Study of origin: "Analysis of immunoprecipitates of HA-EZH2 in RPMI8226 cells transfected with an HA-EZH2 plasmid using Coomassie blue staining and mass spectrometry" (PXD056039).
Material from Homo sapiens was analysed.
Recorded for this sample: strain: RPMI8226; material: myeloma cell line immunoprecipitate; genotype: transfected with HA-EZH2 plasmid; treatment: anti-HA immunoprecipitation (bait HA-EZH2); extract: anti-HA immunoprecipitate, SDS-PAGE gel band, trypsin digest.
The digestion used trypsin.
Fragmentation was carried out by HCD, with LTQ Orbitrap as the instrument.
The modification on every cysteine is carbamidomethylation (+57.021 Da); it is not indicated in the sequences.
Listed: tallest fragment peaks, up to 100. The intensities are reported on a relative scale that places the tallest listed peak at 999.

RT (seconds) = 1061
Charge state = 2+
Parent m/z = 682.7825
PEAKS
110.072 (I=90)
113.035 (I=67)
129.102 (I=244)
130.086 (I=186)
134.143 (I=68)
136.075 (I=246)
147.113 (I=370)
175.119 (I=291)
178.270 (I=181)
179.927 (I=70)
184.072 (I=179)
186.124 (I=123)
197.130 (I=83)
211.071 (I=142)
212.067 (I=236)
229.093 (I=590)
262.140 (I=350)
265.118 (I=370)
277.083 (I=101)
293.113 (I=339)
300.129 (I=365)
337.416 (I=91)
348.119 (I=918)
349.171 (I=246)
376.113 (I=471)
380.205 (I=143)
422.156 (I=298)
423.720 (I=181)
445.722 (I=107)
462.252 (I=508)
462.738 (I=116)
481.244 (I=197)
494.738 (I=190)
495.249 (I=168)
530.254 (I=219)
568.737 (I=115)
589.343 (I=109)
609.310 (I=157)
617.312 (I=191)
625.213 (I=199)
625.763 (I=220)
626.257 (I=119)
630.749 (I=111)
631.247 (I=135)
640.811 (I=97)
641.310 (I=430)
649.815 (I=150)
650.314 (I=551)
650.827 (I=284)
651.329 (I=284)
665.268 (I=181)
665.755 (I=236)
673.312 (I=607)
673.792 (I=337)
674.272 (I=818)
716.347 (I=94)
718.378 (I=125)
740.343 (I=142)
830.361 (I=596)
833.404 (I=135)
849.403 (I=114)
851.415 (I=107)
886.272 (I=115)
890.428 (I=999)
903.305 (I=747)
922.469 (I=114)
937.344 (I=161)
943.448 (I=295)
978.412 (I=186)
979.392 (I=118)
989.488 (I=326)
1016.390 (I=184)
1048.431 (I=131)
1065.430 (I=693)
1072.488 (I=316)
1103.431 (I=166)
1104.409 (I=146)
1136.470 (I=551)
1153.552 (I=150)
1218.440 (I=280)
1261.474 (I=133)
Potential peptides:
  NNASTDYDLSDK, carrying a sodium ion in place of a proton (+21.982 Da) at an undetermined site	90%
Taxon: Homo sapiens
Precursor neutral mass: 1363.550 Da
Peaks accounted for: precursor-NH3++ at 674.272 | b8 at 903.305 | y9 at 1065.430 | b2 at 229.093 | y10 at 1136.470 | y4 at 462.252 | y1 at 147.113 | b3 at 300.129 | y2 at 262.140 | b11 at 1218.440 | Imm-Y at 136.075 | y3 at 349.171 | y1-H2O at 129.102 | b2-NH3 at 212.067 | y11++ at 625.763 | b6 at 625.213 | y8 at 978.412 | y1-NH3 at 130.086 | b9 at 1016.390 | b10 at 1103.431 | y6 at 740.343 | b8-NH3 at 886.272 | y10++ at 568.737